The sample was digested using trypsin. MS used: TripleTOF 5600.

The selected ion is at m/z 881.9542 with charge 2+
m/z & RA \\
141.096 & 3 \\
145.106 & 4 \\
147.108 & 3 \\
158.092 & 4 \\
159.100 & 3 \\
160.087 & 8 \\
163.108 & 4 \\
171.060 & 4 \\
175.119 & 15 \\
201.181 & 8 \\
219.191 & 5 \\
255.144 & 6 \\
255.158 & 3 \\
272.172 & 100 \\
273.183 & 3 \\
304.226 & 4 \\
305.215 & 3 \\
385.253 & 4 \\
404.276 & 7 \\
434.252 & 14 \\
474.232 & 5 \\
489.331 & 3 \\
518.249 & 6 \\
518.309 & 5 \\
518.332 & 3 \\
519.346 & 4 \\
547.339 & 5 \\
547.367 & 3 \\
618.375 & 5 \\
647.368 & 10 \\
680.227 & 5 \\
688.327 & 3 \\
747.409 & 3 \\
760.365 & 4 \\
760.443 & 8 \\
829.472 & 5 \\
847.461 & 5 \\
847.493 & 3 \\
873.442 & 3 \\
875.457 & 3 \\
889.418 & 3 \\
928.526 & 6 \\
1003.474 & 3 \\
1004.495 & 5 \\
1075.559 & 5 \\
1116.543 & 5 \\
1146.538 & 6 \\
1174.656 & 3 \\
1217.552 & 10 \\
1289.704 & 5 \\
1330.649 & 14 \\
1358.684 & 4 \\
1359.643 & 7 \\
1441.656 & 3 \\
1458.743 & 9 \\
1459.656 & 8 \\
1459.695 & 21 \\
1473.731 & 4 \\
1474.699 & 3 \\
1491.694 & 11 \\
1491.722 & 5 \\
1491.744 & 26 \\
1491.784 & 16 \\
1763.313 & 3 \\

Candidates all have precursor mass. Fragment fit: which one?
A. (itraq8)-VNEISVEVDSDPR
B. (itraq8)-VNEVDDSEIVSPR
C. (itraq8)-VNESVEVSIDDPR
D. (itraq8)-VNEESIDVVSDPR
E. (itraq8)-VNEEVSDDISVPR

(itraq8)-VNEISVEVDSDPR, listed as A. How many b and y ions does each candidate match? 15 for A, 8 for B, 8 for C, 10 for D and 8 for E.

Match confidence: very high, 99%
Peak annotations:
- y1+, 175.119
- y2+, 272.172
- y4+, 474.232
- y6+, 688.327
- y9+, 1003.474
- y10+, 1116.543
- y12+, 1359.643
- b1+, 404.276
- b2+, 518.332
- b3+, 647.368
- b4+, 760.443
- b5+, 847.493
- b8+, 1174.656
- b9+, 1289.704
- b11+, 1491.744
- y1-NH3+, 158.092
- y2-NH3+, 255.144
- b5-H2O+, 829.472
- b6-H2O+, 928.526
- b10-H2O+, 1358.684
- b11-H2O+, 1473.731
- b11-NH3+, 1474.699
- parent-NH3++, 873.442
- tag ion, 305.215